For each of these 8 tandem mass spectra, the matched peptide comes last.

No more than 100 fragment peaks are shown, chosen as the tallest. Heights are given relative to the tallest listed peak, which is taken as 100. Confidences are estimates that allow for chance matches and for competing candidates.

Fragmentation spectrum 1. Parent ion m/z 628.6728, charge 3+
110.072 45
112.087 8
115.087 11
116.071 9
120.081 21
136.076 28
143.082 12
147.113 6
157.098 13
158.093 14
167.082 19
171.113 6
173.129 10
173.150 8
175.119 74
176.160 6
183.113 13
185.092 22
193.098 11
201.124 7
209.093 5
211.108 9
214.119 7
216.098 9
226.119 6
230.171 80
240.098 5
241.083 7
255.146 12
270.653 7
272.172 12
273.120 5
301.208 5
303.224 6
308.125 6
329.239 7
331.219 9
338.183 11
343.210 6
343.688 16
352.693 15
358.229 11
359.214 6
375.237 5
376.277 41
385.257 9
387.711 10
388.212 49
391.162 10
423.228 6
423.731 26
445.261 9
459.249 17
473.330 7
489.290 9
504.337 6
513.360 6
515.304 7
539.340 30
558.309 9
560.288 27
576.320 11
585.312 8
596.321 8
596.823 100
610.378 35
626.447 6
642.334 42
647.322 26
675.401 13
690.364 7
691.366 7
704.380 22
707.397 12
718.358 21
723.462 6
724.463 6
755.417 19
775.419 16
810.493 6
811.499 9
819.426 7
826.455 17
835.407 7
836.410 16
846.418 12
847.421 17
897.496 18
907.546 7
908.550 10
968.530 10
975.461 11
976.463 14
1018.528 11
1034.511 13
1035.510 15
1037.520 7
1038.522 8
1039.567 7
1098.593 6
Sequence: (+229.16)-QSDSAQEPSIAYK(+229.16) picked at isotope +2
Est. probability: 99%
Intensity explained: 28%
Explained peaks: 376.277 = y1, 539.340 = y2, 610.378 = y3, 723.462 = y4, 810.493 = y5, 907.546 = y6, 358.229 = b1, 445.261 = b2, 560.288 = b3, 647.322 = b4, 718.358 = b5, 846.418 = b6, 975.461 = b7, 690.364 = a5, 136.076 = Y immonium, 230.171 = tag ion, 691.366 = a5 M+1, 724.463 = y4 M+1, 811.499 = y5 M+1, 847.421 = b6 M+1, 908.550 = y6 M+1, 976.463 = b7 M+1

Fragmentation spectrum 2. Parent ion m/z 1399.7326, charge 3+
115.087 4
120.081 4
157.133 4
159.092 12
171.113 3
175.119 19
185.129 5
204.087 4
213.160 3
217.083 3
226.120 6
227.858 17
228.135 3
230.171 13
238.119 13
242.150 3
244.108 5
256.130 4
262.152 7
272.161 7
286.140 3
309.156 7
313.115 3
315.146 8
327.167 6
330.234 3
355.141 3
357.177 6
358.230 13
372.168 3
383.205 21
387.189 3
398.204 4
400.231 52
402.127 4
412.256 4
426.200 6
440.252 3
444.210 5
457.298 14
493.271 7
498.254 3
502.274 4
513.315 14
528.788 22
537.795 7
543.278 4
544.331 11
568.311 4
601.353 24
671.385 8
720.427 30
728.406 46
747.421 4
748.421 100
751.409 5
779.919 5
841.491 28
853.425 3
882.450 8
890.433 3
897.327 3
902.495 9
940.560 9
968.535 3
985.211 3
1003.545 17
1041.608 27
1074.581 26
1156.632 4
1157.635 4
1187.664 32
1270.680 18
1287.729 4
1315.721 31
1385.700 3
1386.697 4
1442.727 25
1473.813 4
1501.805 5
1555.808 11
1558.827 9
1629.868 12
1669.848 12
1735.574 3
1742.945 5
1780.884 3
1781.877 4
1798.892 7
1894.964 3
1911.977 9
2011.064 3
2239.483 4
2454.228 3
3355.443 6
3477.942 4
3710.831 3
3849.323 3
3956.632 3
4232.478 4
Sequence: (+229.16)-QVSGFPGTAIQWGAIGDTGLVLENLGDNDTVIGGTLPQR picked at isotope +1
Est. probability: 99%
Intensity explained: 82%
Taxon: Drosophila melanogaster
Explained peaks: 175.119 = y1, 400.231 = y3, 513.315 = y4, 671.385 = y6, 728.406 = y7, 841.491 = y8, 940.560 = y9, 1041.608 = y10, 1156.632 = y11, 1270.680 = y12, 1385.700 = y13, 1442.727 = y14, 1555.808 = y15, 1669.848 = y16, 1798.892 = y17, 1911.977 = y18, 2011.064 = y19, 358.230 = b1, 457.298 = b2, 544.331 = b3, 601.353 = b4, 748.421 = b5, 902.495 = b7, 1003.545 = b8, 1074.581 = b9, 1187.664 = b10, 1315.721 = b11, 1501.805 = b12, 1558.827 = b13, 1629.868 = b14, 1742.945 = b15, 383.205 = y3-NH3, 1780.884 = y17-H2O, 1781.877 = y17-NH3, 1894.964 = y18-NH3, 330.234 = a1, 720.427 = a5, 1287.729 = a11, 1473.813 = a12, 157.133 = int AI-CO, 171.113 = int IG, 185.129 = int AI, 213.160 = int LV, 217.083 = int DT, 226.120 = int PQ, 228.135 = int NL, 238.119 = int PGT-H2O, 242.150 = int IQ, 244.108 = int WG, 256.130 = int PGT, 272.161 = int TGL, 286.140 = int IGD, 315.146 = int QW, 327.167 = int PGTA, 357.177 = int LEN, 372.168 = int QWG, 387.189 = int IGDT, 402.127 = int GDND, 440.252 = int TLPQ, 568.311 = int PGTAIQ, 120.081 = F immonium, 159.092 = W immonium, 230.171 = tag ion, 1157.635 = y11 M+1, 1386.697 = y13 M+1

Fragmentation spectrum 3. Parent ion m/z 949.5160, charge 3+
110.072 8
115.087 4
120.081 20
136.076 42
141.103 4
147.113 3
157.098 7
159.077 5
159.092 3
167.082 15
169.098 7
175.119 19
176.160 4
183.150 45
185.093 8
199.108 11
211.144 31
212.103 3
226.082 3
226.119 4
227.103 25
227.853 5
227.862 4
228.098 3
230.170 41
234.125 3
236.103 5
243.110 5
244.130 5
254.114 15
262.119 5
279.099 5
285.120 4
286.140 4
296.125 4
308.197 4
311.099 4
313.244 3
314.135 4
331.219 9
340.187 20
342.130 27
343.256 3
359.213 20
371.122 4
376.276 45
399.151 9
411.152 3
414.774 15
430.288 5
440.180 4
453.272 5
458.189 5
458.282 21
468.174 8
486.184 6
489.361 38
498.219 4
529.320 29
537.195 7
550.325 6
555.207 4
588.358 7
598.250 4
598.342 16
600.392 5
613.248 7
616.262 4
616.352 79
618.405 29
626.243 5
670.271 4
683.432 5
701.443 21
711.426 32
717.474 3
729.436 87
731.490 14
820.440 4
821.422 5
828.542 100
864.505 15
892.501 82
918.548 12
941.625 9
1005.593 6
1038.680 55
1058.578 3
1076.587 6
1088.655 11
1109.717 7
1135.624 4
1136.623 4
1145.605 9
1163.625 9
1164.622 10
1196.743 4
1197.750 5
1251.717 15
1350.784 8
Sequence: (+229.16)-EVASIYPSSPEDGSSAPLPLELK(+229.16) picked at isotope +2
Est. probability: 99%
Intensity explained: 81%
Taxon: Drosophila melanogaster
Explained peaks: 376.276 = y1, 489.361 = y2, 618.405 = y3, 731.490 = y4, 828.542 = y5, 414.774 = y5²⁺, 941.625 = y6, 1038.680 = y7, 1109.717 = y8, 1196.743 = y9, 359.213 = b1, 458.282 = b2, 529.320 = b3, 616.352 = b4, 729.436 = b5, 892.501 = b6, 1076.587 = b8, 1163.625 = b9, 600.392 = y3-H2O, 598.342 = b4-H2O, 711.426 = b5-H2O, 1058.578 = b8-H2O, 1145.605 = b9-H2O, 331.219 = a1, 430.288 = a2, 588.358 = a4, 701.443 = a5, 864.505 = a6, 1135.624 = a9, 141.103 = int AP-CO, 157.098 = int PS-CO, 159.077 = int AS, 167.082 = int PS-H2O, 169.098 = int AP, 183.150 = int PL-CO, 185.093 = int PS, 199.108 = int PE-CO, 211.144 = int PL, 227.103 = int PE, 296.125 = int SPE-H2O, 308.197 = int PLP, 314.135 = int SPE, 340.187 = int PLE, 342.130 = int PED, 399.151 = int PEDG, 453.272 = int LPLE, 486.184 = int PEDGS, 498.219 = int PSSPE, 550.325 = int PLPLE, 613.248 = int PSSPED, 136.076 = Y immonium, 230.170 = tag ion, 1136.623 = a9 M+1, 1164.622 = b9 M+1, 1197.750 = y9 M+1

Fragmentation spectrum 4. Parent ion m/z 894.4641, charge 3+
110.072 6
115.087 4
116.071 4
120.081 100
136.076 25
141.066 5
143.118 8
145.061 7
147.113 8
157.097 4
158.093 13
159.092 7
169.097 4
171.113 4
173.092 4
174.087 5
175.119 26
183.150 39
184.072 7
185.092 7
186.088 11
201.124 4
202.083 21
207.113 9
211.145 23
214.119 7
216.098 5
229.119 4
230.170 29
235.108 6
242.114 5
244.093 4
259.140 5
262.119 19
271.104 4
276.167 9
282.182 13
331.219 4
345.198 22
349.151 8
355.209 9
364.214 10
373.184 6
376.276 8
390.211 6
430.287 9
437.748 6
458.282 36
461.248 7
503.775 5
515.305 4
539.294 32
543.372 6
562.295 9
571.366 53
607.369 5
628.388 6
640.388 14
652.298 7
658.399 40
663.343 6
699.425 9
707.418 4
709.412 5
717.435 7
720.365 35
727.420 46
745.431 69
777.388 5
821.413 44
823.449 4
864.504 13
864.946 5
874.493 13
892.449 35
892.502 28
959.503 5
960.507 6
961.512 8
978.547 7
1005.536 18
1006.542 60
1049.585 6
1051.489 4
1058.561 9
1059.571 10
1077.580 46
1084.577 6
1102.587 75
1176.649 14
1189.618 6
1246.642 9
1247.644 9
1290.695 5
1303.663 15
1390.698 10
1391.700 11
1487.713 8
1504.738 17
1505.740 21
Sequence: (+229.16)-DLLSSFNAVNSGGSPLATGTTANTR picked at isotope +1
Est. probability: 99%
Intensity explained: 84%
Taxon: Drosophila melanogaster
Explained peaks: 175.119 = y1, 276.167 = y2, 390.211 = y3, 461.248 = y4, 562.295 = y5, 663.343 = y6, 720.365 = y7, 821.413 = y8, 892.449 = y9, 1005.536 = y10, 1102.587 = y11, 1189.618 = y12, 1246.642 = y13, 1303.663 = y14, 1390.698 = y15, 1504.738 = y16, 345.198 = b1, 458.282 = b2, 571.366 = b3, 658.399 = b4, 745.431 = b5, 892.502 = b6, 1006.542 = b7, 1077.580 = b8, 1176.649 = b9, 1290.695 = b10, 158.093 = y1-NH3, 259.140 = y2-NH3, 373.184 = y3-NH3, 1084.577 = y11-H2O, 1487.713 = y16-NH3, 640.388 = b4-H2O, 727.420 = b5-H2O, 874.493 = b6-H2O, 1059.571 = b8-H2O, 430.287 = a2, 543.372 = a3, 717.435 = a5, 864.504 = a6, 978.547 = a7, 1049.585 = a8, 143.118 = int AV-CO, 145.061 = int SG, 157.097 = int SP-CO, 171.113 = int AV, 173.092 = int AT, 174.087 = int NS-CO, 183.150 = int PL-CO, 184.072 = int NS-H2O, 185.092 = int SP, 186.088 = int NA, 201.124 = int LS, 202.083 = int NS, 207.113 = int SF-CO, 211.145 = int PL, 214.119 = int VN, 216.098 = int NT, 235.108 = int SF, 242.114 = int GSP, 262.119 = int FN, 282.182 = int PLA, 349.151 = int SFN, 120.081 = F immonium, 230.170 = tag ion, 1247.644 = y13 M+1, 1391.700 = y15 M+1, 1505.740 = y16 M+1

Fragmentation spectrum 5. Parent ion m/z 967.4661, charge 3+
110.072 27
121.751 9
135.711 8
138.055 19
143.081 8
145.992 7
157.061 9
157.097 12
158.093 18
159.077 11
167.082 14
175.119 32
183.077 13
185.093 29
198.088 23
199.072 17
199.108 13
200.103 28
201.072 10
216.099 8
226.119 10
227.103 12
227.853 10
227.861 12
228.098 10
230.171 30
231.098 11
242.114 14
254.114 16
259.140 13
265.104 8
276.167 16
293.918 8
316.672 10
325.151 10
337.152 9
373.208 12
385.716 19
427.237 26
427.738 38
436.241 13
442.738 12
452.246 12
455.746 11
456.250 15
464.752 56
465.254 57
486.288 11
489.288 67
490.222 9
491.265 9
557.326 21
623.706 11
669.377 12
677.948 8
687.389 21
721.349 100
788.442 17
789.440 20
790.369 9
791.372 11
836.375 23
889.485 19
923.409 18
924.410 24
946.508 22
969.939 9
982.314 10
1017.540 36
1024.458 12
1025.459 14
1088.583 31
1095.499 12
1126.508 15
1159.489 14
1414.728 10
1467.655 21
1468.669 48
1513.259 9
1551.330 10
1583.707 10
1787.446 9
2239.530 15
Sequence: (+229.16)-SATPTTTGAAQSQPSSATTSN(+0.98)GTASETR picked at isotope +2
Est. probability: 90%
Intensity explained: 43%
Explained peaks: 175.119 = y1, 276.167 = y2, 721.349 = y7, 836.375 = y8, 923.409 = y9, 1024.458 = y10, 1467.655 = y15, 489.288 = b3, 687.389 = b5, 788.442 = b6, 889.485 = b7, 946.508 = b8, 1017.540 = b9, 1088.583 = b10, 158.093 = y1-NH3, 259.140 = y2-NH3, 669.377 = b5-H2O, 200.103 = int GAA, 230.171 = tag ion, 789.440 = b6 M+1, 924.410 = y9 M+1, 1025.459 = y10 M+1, 1468.669 = y15 M+1

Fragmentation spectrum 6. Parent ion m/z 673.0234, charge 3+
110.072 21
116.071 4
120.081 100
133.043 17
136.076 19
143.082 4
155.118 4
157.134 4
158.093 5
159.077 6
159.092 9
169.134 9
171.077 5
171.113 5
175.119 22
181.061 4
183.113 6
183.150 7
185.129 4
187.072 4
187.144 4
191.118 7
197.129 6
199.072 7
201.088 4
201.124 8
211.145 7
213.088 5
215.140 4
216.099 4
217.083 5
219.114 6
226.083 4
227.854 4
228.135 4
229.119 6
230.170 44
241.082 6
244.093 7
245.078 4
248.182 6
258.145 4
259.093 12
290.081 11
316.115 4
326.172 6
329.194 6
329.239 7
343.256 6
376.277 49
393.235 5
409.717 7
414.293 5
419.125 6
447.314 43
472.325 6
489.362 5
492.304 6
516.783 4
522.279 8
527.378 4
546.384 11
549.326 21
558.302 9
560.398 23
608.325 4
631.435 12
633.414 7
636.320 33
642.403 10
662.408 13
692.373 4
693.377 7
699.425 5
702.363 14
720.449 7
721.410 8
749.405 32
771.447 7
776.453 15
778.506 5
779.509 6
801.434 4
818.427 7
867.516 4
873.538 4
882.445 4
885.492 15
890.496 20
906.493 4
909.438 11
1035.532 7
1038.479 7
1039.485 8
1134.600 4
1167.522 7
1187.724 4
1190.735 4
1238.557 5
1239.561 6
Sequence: (+229.16)-YENIC(+57.02)EEAFALAK(+229.16) picked at isotope +1
Est. probability: 99%
Intensity explained: 46%
Taxon: Drosophila melanogaster
Explained peaks: 376.277 = y1, 447.314 = y2, 560.398 = y3, 631.435 = y4, 778.506 = y5, 393.235 = b1, 522.279 = b2, 636.320 = b3, 749.405 = b4, 909.438 = b5, 1038.479 = b6, 1167.522 = b7, 1238.557 = b8, 608.325 = a3, 721.410 = a4, 419.125 = int C(+57.02)EE, 120.081 = F immonium, 133.043 = C(cam) immonium, 136.076 = Y immonium, 230.170 = tag ion, 779.509 = y5 M+1, 1039.485 = b6 M+1, 1239.561 = b8 M+1

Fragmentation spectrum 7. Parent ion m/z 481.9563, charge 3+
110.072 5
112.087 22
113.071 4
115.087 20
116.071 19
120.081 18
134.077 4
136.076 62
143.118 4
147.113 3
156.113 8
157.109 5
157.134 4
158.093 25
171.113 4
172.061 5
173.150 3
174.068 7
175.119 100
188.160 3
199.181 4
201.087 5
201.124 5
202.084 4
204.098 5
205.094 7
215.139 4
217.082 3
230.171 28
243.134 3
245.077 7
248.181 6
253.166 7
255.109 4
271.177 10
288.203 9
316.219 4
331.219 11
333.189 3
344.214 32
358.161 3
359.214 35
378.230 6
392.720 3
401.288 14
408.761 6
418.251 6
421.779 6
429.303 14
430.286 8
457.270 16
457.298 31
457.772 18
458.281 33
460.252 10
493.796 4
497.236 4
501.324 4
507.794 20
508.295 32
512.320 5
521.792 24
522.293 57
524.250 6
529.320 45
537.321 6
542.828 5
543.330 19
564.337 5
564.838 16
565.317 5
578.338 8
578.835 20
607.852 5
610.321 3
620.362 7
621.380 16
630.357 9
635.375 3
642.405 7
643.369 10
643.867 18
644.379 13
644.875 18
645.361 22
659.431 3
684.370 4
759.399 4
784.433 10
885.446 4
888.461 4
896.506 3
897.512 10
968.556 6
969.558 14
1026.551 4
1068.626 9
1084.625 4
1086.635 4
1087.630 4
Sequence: (+229.16)-EVALRDELLR picked at isotope +1
Est. probability: 99%
Intensity explained: 50%
Taxon: Drosophila melanogaster
Explained peaks: 175.119 = y1, 288.203 = y2, 401.288 = y3, 645.361 = y5, 457.772 = y7²⁺, 542.828 = y9²⁺, 359.214 = b1, 458.281 = b2, 529.320 = b3, 642.405 = b4, 457.270 = b6²⁺, 521.792 = b7²⁺, 578.338 = b8²⁺, 157.109 = y1-H2O, 158.093 = y1-NH3, 271.177 = y2-NH3, 512.320 = y4-H2O, 784.433 = y6-NH3, 392.720 = y6-NH3²⁺, 897.512 = y7-NH3, 968.556 = y8-NH3, 896.506 = b6-NH3, 331.219 = a1, 430.286 = a2, 501.324 = a3, 358.161 = int DEL, 112.087 = R-NH3 immonium, 230.171 = tag ion, 522.293 = b7²⁺ M+1, 543.330 = y9²⁺ M+1, 578.835 = b8²⁺ M+1, 969.558 = y8-NH3 M+1

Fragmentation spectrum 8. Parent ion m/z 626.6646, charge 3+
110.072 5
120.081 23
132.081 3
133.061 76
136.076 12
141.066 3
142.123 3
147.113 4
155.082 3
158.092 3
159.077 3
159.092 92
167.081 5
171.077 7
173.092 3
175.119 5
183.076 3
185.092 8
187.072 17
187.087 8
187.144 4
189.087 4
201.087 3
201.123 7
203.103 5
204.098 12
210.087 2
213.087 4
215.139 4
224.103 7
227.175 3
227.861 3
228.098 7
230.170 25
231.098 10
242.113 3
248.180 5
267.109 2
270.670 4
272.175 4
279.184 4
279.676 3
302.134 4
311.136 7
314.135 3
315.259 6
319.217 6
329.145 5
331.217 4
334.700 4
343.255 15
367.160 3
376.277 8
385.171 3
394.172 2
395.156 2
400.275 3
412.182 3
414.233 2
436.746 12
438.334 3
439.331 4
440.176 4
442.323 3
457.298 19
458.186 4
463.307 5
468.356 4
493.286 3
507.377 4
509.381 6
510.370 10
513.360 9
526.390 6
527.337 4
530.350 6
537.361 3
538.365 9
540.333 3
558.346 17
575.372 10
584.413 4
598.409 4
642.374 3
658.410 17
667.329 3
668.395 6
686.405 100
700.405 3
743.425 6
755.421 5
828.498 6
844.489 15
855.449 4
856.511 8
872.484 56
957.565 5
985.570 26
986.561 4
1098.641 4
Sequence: (+229.16)-INTQWLLTSGTTEAN
Est. probability: 99%
Mass error: -0.7 ppm
Intensity explained: 63%
Taxon: Streptomyces avidinii
Termini: one end was not made by the enzyme
Explained peaks: 133.061 = y1, 204.098 = y2, 343.255 = b1, 457.298 = b2, 558.346 = b3, 686.405 = b4, 872.484 = b5, 985.570 = b6, 187.072 = y2-NH3, 540.333 = b3-H2O, 668.395 = b4-H2O, 855.449 = b5-NH3, 315.259 = a1, 530.350 = a3, 658.410 = a4, 844.489 = a5, 141.066 = int GT-H2O, 159.077 = int GT, 171.077 = int TS-H2O, 173.092 = int EA-CO, 183.076 = int EA-H2O, 185.092 = int TT-H2O, 187.144 = int LT-CO, 189.087 = int TS, 201.087 = int EA, 203.103 = int TT, 213.087 = int TE-H2O, 215.139 = int LT, 227.175 = int LL, 231.098 = int TE, 302.134 = int TEA, 159.092 = W immonium, 230.170 = tag ion

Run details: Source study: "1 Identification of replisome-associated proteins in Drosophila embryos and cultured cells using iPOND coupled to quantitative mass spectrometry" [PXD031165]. The sample is from Drosophila melanogaster. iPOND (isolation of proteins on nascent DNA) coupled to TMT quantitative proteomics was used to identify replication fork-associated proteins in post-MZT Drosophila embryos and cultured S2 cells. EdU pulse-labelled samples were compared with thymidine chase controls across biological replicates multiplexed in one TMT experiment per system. Sample details: extract: iPOND streptavidin pull-down of EdU-labelled nascent chromatin; multiplexed conditions: EdU pulse and thymidine chase replicates. Proteins were subjected to digestion with trypsin. The technique used to fragment the peptides was HCD.